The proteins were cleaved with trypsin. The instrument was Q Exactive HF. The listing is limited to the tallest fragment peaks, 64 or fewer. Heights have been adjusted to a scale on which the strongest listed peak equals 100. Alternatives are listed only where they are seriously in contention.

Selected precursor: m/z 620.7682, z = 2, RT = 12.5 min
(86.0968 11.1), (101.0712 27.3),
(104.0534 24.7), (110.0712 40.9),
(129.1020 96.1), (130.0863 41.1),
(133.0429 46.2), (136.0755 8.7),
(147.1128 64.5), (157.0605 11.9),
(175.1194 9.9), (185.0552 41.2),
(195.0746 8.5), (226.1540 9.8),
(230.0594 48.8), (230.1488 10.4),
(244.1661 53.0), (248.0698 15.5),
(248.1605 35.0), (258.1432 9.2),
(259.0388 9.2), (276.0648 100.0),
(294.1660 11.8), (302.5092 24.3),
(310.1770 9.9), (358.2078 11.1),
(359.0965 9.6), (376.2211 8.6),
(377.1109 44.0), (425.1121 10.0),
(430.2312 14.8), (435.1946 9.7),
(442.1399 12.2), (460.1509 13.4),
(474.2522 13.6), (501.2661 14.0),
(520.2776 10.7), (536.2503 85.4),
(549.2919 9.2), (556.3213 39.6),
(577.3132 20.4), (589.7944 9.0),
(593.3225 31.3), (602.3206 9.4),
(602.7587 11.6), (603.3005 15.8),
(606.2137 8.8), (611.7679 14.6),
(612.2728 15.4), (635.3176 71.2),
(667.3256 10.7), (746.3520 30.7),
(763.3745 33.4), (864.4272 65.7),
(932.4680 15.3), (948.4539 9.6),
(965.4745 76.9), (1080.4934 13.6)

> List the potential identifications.
C[Carbamidomethyl]DTTQVC[Carbamidomethyl]QTK
Confidence: very high, 99%

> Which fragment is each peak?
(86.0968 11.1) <none>, (101.0712 27.3) <immonium Q>,
(104.0534 24.7) <none>, (110.0712 40.9) <none>,
(129.1020 96.1) <y1-H2O>, (130.0863 41.1) <y1-NH3>,
(133.0429 46.2) <a1>, (136.0755 8.7) <none>,
(147.1128 64.5) <y1>, (157.0605 11.9) <none>,
(175.1194 9.9) <none>, (185.0552 41.2) <none>,
(195.0746 8.5) <none>, (226.1540 9.8) <none>,
(230.0594 48.8) <none>, (230.1488 10.4) <y2-H2O>,
(244.1661 53.0) <none>, (248.0698 15.5) <a2>,
(248.1605 35.0) <y2>, (258.1432 9.2) <none>,
(259.0388 9.2) <none>, (276.0648 100.0) <b2>,
(294.1660 11.8) <none>, (302.5092 24.3) <none>,
(310.1770 9.9) <none>, (358.2078 11.1) <y3-H2O>,
(359.0965 9.6) <b3-H2O>, (376.2211 8.6) <y3>,
(377.1109 44.0) <b3>, (425.1121 10.0) <none>,
(430.2312 14.8) <internal TTQV>, (435.1946 9.7) <none>,
(442.1399 12.2) <none>, (460.1509 13.4) <b4-H2O>,
(474.2522 13.6) <none>, (501.2661 14.0) <none>,
(520.2776 10.7) <none>, (536.2503 85.4) <y4>,
(549.2919 9.2) <none>, (556.3213 39.6) <none>,
(577.3132 20.4) <none>, (589.7944 9.0) <none>,
(593.3225 31.3) <none>, (602.3206 9.4) <none>,
(602.7587 11.6) <none>, (603.3005 15.8) <none>,
(606.2137 8.8) <b5>, (611.7679 14.6) <prec-H2O^2>,
(612.2728 15.4) <prec-H2O^2 iso1>, (635.3176 71.2) <y5>,
(667.3256 10.7) <none>, (746.3520 30.7) <y6-NH3>,
(763.3745 33.4) <y6>, (864.4272 65.7) <y7>,
(932.4680 15.3) <none>, (948.4539 9.6) <y8-NH3>,
(965.4745 76.9) <y8>, (1080.4934 13.6) <y9>